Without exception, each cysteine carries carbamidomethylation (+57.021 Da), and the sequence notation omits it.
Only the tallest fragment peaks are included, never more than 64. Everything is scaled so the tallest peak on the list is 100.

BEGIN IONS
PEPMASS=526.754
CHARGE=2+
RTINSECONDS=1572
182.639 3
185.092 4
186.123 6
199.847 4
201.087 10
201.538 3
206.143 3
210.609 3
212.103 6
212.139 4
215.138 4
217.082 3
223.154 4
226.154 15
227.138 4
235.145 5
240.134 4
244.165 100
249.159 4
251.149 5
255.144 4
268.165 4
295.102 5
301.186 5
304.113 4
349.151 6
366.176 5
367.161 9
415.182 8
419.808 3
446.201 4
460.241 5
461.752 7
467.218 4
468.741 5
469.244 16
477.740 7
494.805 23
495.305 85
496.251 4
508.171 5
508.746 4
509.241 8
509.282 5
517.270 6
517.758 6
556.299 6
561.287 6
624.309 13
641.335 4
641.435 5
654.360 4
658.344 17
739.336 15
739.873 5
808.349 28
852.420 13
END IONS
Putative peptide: AELDGAYGTR
Confidence in the match: 0.90
Other possibilities: none found
Modified residues: none
Elemental formula: C44H69N13O17
Monoisotopic mass: 1051.4934 Da
Bond coverage: 4 of 9
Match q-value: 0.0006
Protein match: Uncharacterized protein (CTHT_0006770, G0RYI1)
Species: Chaetomium thermophilum
Measured neutral mass: 1051.493 Da
Ion assignments:
b2	201.087
y4	496.251
y6	624.309
y7	739.336
y8	852.420

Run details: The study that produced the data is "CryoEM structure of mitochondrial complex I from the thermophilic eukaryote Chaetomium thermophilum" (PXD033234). Sample species: Thermochaetoides thermophila. The protease here was trypsin. Acquired on Orbitrap Fusion Lumos with HCD.